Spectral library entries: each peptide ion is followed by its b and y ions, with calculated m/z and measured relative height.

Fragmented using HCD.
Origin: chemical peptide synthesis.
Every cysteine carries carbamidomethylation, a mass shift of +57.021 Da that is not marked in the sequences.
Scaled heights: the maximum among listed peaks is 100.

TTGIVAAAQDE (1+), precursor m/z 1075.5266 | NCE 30
• 148.060,41 y1+
• 260.124,70 b3+
• 373.208,100 b4+
• 391.146,44 y3+
• 462.183,52 y4+
• 472.277,64 b5+
• 543.314,94 b6+
• 604.257,51 y6+
• 614.351,84 b7+
• 685.388,61 b8+

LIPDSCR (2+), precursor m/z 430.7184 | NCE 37
• 175.119,19 y1+
• 227.175,7 b2+
• 317.634,32 y5++
• 335.150,4 y2+
• 422.182,100 y3+
• 537.209,89 y4+
• 634.261,91 y5+

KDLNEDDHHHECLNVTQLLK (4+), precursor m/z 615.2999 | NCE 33
• 147.113,69 y1+
• 244.129,11 b2+
• 260.197,35 y2+
• 373.281,25 y3+
• 457.529,5 b11+++
• 501.340,22 y4+
• 510.872,44 b12+++
• 586.581,46 b14+++
• 600.299,9 b5+
• 602.387,100 y5+
• 621.268,25 b10++
• 685.790,23 b11++
• 701.456,42 y6+
• 715.326,23 b6+
• 765.805,43 b12++
• 815.499,49 y7+
• 822.347,21 b13++
• 830.353,30 b7+
• 879.368,58 b14++
• 967.412,11 b8+
• 1104.470,7 b9+

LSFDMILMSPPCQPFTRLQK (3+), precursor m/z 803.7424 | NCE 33
• 147.113,3 y1+
• 201.123,10 b2+
• 275.171,2 y2+
• 388.255,1 y3+
• 463.219,8 b4+
• 544.357,2 y4+
• 589.311,2 y9++
• 594.259,8 b5+
• 637.837,13 y10++
• 645.404,2 y5+
• 686.364,100 y11++
• 707.343,4 b6+
• 729.880,18 y12++
• 792.473,2 y6+
• 795.400,6 y13++
• 851.942,11 y14++
• 889.525,25 y7+
• 908.484,4 y15++
• 974.004,2 y16++
• 1017.584,6 y8+
• 1031.518,2 y17++
• 1177.615,4 y9+
• 1274.667,13 y10+
• 1371.720,13 y11+
• 1458.752,4 y12+

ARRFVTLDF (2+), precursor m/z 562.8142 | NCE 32
• 166.086,8 y1+
• 281.113,10 y2+
• 315.695,1 b5++
• 366.219,4 b6++
• 384.247,2 b3+
• 422.761,6 b7++
• 480.275,100 b8++
• 897.483,1 y7+

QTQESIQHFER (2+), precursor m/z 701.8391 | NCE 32
• 175.119,86 y1+
• 230.114,36 b2+
• 304.162,36 y2+
• 358.172,10 b3+
• 451.230,52 y3+
• 458.735,14 y7++
• 523.257,7 y8++
• 574.247,5 b5+
• 587.286,10 y9++
• 588.289,97 y4+
• 637.810,20 y10++
• 716.347,72 y5+
• 829.432,52 y6+
• 916.464,100 y7+
• 1045.506,77 y8+
• 1099.517,5 b9+
• 1173.565,57 y9+
• 1274.612,11 y10+

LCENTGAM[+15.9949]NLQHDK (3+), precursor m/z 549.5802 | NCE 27
• 147.113,4 y1+
• 262.140,10 y2+
• 274.122,36 b2+
• 377.696,2 y6++
• 399.199,14 y3+
• 403.165,4 b3+
• 451.213,7 y7++
• 486.732,4 y8++
• 515.243,11 y9++
• 517.208,2 b4+
• 527.257,9 y4+
• 565.767,20 y10++
• 622.788,29 y11++
• 640.341,5 y5+
• 675.277,2 b6+
• 687.309,100 y12++
• 746.314,3 b7+
• 750.814,2 b13++
• 754.384,14 y6+
• 767.325,98 y13++
• 901.420,8 y7+
• 972.457,3 y8+
• 1007.392,2 b9+
• 1029.478,10 y9+
• 1130.526,4 y10+
• 1244.569,2 y11+

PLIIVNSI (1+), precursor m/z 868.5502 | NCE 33
• 211.144,62 b2+
• 219.134,2 y2+
• 324.228,100 b3+
• 333.177,5 y3+
• 432.245,2 y4+
• 437.312,50 b4+
• 536.381,14 b5+
• 545.329,3 y5+
• 650.424,5 b6+
• 658.413,2 y6+
• 737.456,4 b7+

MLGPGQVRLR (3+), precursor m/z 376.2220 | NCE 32
• 175.119,14 y1+
• 245.132,4 b2+
• 288.203,4 y2+
• 302.153,1 b3+
• 364.730,5 y6++
• 413.256,22 y7++
• 441.767,100 y8++
• 498.309,36 y9++
• 543.373,1 y4+
• 728.453,2 y6+